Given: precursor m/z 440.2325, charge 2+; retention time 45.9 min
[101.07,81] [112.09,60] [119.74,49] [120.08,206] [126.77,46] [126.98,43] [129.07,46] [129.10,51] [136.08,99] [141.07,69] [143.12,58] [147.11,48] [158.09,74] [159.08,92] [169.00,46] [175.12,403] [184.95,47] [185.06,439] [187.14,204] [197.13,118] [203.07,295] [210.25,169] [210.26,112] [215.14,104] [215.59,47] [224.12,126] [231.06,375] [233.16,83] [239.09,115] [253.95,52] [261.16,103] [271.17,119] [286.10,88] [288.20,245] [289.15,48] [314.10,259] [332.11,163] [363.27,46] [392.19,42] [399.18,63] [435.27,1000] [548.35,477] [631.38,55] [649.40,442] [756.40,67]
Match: DDTLFLR 99%
Formula: C39H62N10O13; Theoretical neutral mass: 878.4498 Da; Mass error: +0.8 ppm; Matched intensity: 68%; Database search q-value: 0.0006; Order taken from the database: none
What each peak is: 175.12 -> y1 +R | 288.20 -> y2 +L | 435.27 -> y3 +F | 548.35 -> y4 +L | 649.40 -> y5 +T | 231.06 -> b2 +DD | 332.11 -> b3 +T | 158.09 -> y1-NH3 | 271.17 -> y2-NH3 | 314.10 -> b3-H2O | 203.07 -> a2 | 187.14 -> int. TL-CO | 197.13 -> int. TL-H2O | 215.14 -> int. TL | 233.16 -> int. LF-CO | 261.16 -> int. LF | 112.09 -> R-NH3 immonium | 120.08 -> F immonium

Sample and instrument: Species sampled: Actinia fragacea. The peptides result from digestion with trypsin. The measurements were made on Q Exactive HF.